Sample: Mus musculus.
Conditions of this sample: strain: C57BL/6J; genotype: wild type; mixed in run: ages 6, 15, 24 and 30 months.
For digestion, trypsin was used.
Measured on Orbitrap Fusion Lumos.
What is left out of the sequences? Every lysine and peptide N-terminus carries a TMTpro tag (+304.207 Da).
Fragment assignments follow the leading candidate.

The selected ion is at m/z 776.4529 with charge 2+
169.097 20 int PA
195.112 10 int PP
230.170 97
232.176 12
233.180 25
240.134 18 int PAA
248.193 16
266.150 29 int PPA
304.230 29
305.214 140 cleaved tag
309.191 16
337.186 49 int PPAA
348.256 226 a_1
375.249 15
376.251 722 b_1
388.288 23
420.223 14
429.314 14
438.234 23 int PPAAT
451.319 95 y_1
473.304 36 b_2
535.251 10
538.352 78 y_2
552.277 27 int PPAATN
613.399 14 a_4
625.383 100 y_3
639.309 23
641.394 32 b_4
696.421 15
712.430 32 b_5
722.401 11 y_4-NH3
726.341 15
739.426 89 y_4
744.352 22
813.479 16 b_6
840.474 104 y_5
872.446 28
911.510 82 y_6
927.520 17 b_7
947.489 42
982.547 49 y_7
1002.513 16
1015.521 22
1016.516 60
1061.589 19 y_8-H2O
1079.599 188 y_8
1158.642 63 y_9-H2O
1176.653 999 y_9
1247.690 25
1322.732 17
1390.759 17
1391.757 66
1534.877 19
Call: APPAATNSSK
Confidence: confident, 99%
Precursor mass error: -0.1 ppm; Matched intensity: 83%; Neutral mass: 1550.891 Da